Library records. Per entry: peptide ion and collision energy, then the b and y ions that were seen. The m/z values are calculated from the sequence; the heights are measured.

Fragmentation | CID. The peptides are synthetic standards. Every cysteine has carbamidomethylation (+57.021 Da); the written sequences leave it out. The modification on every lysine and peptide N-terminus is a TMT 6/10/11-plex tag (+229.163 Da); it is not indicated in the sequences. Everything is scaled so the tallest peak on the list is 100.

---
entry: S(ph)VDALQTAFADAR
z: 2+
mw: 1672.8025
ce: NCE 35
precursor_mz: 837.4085
peak_mz: [246.156, 361.183, 376.190, 397.169, 432.220, 496.237, 532.280, 579.289, 589.794, 611.264, 639.328, 650.326, 682.301, 751.373, 795.385, 879.432, 923.444, 992.516, 1024.491, 1063.553, 1095.528, 1178.580, 1242.597, 1277.648, 1313.634, 1428.661, 1499.698]
I: [28, 5, 15, 8, 5, 3, 4, 13, 1, 41, 1, 13, 19, 60, 36, 18, 11, 26, 2, 100, 3, 16, 9, 23, 10, 41, 5]
assignment: ["y2", "y3", "y7^2", "b1", "y4", "b2", "y10^2", "y5", "y11^2", "b3", "y12^2", "y6", "b4", "y7", "b5", "y8", "b6", "y9", "b7", "y10", "b8", "y11", "b9", "y12", "b10", "b11", "b12"]

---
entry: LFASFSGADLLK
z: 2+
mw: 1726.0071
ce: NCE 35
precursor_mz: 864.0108
peak_mz: [343.254, 376.276, 489.360, 490.323, 561.360, 602.444, 648.392, 717.471, 788.508, 795.460, 845.529, 882.492, 932.561, 939.514, 1010.551, 1079.630, 1125.578, 1166.662, 1237.699, 1238.662, 1351.746, 1384.767]
I: [24, 35, 19, 36, 33, 100, 26, 15, 8, 23, 29, 19, 43, 10, 14, 26, 85, 42, 38, 33, 23, 47]
assignment: ["b1", "y1", "y2", "b2", "b3", "y3", "b4", "y4", "y5", "b5", "y6", "b6", "y7", "b7", "b8", "y8", "b9", "y9", "y10", "b10", "b11", "y11"]

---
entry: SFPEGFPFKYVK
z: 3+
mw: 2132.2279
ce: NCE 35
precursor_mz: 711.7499
peak_mz: [317.202, 376.276, 464.271, 475.344, 498.336, 561.323, 571.871, 620.397, 638.407, 690.366, 693.931, 722.442, 747.387, 748.421, 786.963, 829.953, 835.490, 879.487, 894.456, 909.024, 991.509, 995.665, 1138.577, 1142.734, 1239.786]
I: [16, 22, 26, 10, 11, 2, 1, 83, 24, 28, 11, 38, 11, 32, 4, 23, 100, 20, 22, 28, 18, 4, 3, 2, 10]
assignment: ["b1", "y1", "b2", "y2", "y4^2", "b3", "y5^2", "y6^2", "y3", "b4", "y7^2", "y8^2", "b5", "b9^2", "y9^2", "b10^2", "y10^2", "b11^2", "b6", "y11^2", "b7", "y4", "b8", "y5", "y6"]

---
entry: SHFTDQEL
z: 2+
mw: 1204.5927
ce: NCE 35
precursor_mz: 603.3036
peak_mz: [389.203, 409.206, 454.261, 473.235, 504.230, 537.756, 702.377, 752.346, 817.404, 945.463]
I: [1, 7, 6, 16, 1, 100, 6, 2, 10, 5]
assignment: ["y3", "b5^2", "b2", "b6^2", "y4", "b7^2", "b4", "y6", "b5", "b6"]

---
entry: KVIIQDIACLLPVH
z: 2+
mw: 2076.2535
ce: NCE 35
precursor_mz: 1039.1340
peak_mz: [352.198, 465.282, 578.366, 587.428, 634.921, 670.439, 686.497, 738.397, 750.455, 799.581, 806.997, 809.434, 863.539, 912.065, 912.665, 922.518, 961.599, 1040.723, 1155.750, 1165.603, 1268.834, 1278.688, 1339.871, 1391.771, 1490.840, 1499.902, 1612.986, 1726.070, 1922.191]
I: [24, 8, 27, 8, 21, 26, 7, 5, 99, 12, 100, 4, 93, 5, 12, 13, 21, 2, 32, 1, 12, 3, 18, 3, 3, 7, 24, 92, 6]
assignment: ["y3", "y4", "y5", "b1", "b7^2", "b8^2", "b2", "y6", "b9^2", "b3", "b10^2", "y7", "b11^2", "b12^2", "b4", "y8", "b13^2", "b5", "b6", "y10", "b7", "y11", "b8", "y12", "y13", "b9", "b10", "b11", "b13"]

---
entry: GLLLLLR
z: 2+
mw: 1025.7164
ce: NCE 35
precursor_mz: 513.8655
peak_mz: [175.119, 257.689, 287.192, 288.203, 314.231, 400.276, 401.287, 626.444, 627.455, 739.528, 740.539, 852.612]
I: [37, 7, 12, 16, 19, 35, 10, 50, 35, 100, 24, 54]
assignment: ["y1", "y4^2", "b1", "y2", "y5^2", "b2", "y3", "b4", "y5", "b5", "y6", "b6"]

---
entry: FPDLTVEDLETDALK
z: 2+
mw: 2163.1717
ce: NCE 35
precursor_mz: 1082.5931
peak_mz: [376.276, 377.239, 474.291, 489.360, 560.397, 589.318, 675.424, 681.372, 702.402, 776.472, 803.450, 894.477, 902.518, 905.514, 1018.598, 1031.561, 1133.625, 1146.588, 1259.672, 1262.668, 1361.736, 1388.715, 1462.784, 1489.762, 1575.868, 1604.789, 1675.826, 1690.895, 1787.948, 1788.911]
I: [30, 40, 2, 13, 93, 100, 13, 2, 17, 35, 19, 7, 20, 18, 84, 26, 29, 82, 13, 33, 24, 18, 27, 4, 67, 55, 12, 3, 65, 51]
assignment: ["y1", "b1", "b2", "y2", "y3", "b3", "y4", "y10^2", "b4", "y5", "b5", "y14^2", "b6", "y6", "y7", "b7", "y8", "b8", "b9", "y9", "y10", "b10", "y11", "b11", "y12", "b12", "b13", "y13", "y14", "b14"]

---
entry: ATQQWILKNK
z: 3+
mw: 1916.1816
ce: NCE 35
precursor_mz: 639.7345
peak_mz: [301.207, 376.276, 402.255, 424.292, 480.834, 490.319, 530.314, 537.376, 658.372, 694.445, 714.442, 758.474, 771.464, 808.998, 844.451, 847.577, 957.536, 960.661, 1070.620, 1073.745, 1259.824]
I: [18, 25, 11, 21, 46, 46, 18, 25, 39, 21, 43, 21, 25, 64, 100, 29, 21, 36, 11, 11, 4]
assignment: ["b1", "y1", "b2", "y3^2", "y4^2", "y2", "b3", "y5^2", "b4", "y7^2", "b8^2", "y8^2", "b9^2", "y9^2", "b5", "y3", "b6", "y4", "b7", "y5", "y6"]

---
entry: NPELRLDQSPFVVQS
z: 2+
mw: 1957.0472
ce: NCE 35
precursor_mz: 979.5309
peak_mz: [344.213, 534.306, 570.308, 598.335, 641.851, 676.366, 683.393, 690.378, 763.912, 813.446, 839.494, 862.980, 891.457, 927.010, 952.578, 1067.605, 1195.663, 1275.669, 1282.695, 1388.753, 1526.816, 1614.849, 1625.885, 1724.953]
I: [13, 12, 10, 3, 7, 7, 3, 5, 52, 100, 4, 91, 7, 96, 5, 55, 10, 3, 14, 9, 4, 16, 7, 6]
assignment: ["b1", "b7^2", "b3", "b8^2", "b9^2", "y6", "b4", "b10^2", "b11^2", "b12^2", "b5", "b13^2", "y8", "b14^2", "b6", "b7", "b8", "y11", "b9", "y12", "b11", "y14", "b12", "b13"]

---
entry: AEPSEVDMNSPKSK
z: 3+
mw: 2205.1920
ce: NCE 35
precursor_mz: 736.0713
peak_mz: [301.207, 376.276, 430.250, 459.313, 463.308, 502.829, 527.303, 559.850, 614.335, 625.371, 682.884, 743.377, 796.940, 820.566, 840.456, 842.446, 872.453, 888.982, 915.969, 917.618, 953.503, 957.473, 1004.650, 1088.513, 1118.693, 1202.556, 1249.734, 1289.588, 1364.761]
I: [9, 4, 29, 24, 6, 12, 1, 5, 3, 100, 10, 10, 3, 2, 4, 6, 5, 76, 3, 17, 8, 48, 7, 4, 3, 5, 2, 4, 2]
assignment: ["b1", "y1", "b2", "y4^2", "y2", "y5^2", "b3", "y6^2", "b4", "y7^2", "y8^2", "b5", "y10^2", "y3", "y11^2", "b6", "b12^2", "y12^2", "b13^2", "y4", "y13^2", "b7", "y5", "b8", "y6", "b9", "y7", "b10", "y8"]

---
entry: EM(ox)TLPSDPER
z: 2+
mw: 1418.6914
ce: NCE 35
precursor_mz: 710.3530
peak_mz: [359.213, 401.214, 607.296, 700.326, 720.380, 1019.492, 1245.587]
I: [2, 91, 2, 9, 7, 100, 2]
assignment: ["b1", "y3", "b3", "y6", "b4", "b7", "b9"]